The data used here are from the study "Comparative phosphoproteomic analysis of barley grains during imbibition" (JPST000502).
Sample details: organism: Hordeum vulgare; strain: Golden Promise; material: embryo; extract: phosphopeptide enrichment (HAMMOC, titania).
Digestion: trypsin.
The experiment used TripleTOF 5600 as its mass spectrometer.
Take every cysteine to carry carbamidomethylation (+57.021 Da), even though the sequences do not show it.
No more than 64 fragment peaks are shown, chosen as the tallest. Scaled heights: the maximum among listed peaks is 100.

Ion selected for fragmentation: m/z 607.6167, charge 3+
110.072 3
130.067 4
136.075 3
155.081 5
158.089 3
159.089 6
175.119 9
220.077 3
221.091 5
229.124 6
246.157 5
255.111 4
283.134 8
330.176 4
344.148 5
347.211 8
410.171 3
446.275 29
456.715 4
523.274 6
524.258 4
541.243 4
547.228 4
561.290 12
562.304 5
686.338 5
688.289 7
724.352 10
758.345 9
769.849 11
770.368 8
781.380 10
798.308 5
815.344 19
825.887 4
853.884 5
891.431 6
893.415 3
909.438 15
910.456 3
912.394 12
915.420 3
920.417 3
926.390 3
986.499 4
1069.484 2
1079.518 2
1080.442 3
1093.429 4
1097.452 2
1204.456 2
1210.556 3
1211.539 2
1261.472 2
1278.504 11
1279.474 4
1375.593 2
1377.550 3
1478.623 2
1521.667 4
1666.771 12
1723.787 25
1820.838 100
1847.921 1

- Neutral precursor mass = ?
  Neutral mass: 1819.828 Da; formula: (m/z − 1.00728) × 3.

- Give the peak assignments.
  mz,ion
175.12,y1
246.16,y2
446.28,y4
561.29,y5
724.35,y6
781.38,y7
909.44,y8
1210.56,y10
769.85,y13 2+
1666.77,y14
1723.79,y15
155.08,b2
912.39,b8
1375.59,b12
688.29,b12 2+
330.18,y3-NH3
891.43,y8-H2O
1521.67,y13-NH3
853.88,y15-NH3 2+
1080.44,b10-NH3
815.34,b15-NH3 2+
1820.84,precursor
221.09,internal GY
136.08,imm(Y)
159.09,imm(W)

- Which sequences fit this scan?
    PGQGDRWDQGYDVTAR 99%

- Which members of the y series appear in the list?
  y1, y2, y4, y5, y6, y7, y8, y10, y13, y14 and y15.